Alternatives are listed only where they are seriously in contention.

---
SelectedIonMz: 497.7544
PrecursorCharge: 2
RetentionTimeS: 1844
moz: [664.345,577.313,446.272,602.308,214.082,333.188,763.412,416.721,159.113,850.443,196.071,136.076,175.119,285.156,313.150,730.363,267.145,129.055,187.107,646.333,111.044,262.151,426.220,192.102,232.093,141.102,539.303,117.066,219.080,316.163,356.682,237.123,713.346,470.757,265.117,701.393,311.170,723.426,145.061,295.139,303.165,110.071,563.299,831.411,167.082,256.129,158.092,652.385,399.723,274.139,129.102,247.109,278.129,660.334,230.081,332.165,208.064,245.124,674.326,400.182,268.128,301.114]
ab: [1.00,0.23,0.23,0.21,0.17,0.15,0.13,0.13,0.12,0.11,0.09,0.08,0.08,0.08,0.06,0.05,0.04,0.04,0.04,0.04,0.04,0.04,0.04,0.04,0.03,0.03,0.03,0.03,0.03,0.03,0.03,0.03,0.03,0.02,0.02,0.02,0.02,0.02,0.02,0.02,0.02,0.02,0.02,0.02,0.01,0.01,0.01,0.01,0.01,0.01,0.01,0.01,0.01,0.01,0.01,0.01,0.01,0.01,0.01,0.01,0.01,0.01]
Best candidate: GSSVSMIASR
Confidence: high, 99%
Modified residues: none
Theoretical neutral mass: 993.4913 Da
Precursor mass error: +2.9 ppm
Intensity explained: 69%
Bond coverage: 8 of 9
Source protein: Nuclear autoantigenic sperm protein (NASP, P49321)
Assigned peaks: 664.345 = y6, 577.313 = y5, 446.272 = y4, 214.082 = b3-H2O, 333.188 = y3, 763.412 = y7, 416.721 = y8-H2O++, 159.113 = int SV-CO, 850.443 = y8, 175.119 = y1, 313.150 = b4-H2O, 187.107 = int SV, 646.333 = y6-H2O, 262.151 = y2, 232.093 = b3, 117.066 = a2, 219.080 = int SM, 316.163 = y3-NH3, 145.061 = b2, 256.129 = int SSV-H2O, 158.092 = y1-NH3, 274.139 = int SSV, 332.165 = int SMI, 245.124 = y2-NH3, 400.182 = b5-H2O

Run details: The sample originates from Homo sapiens. Frag. method: HCD.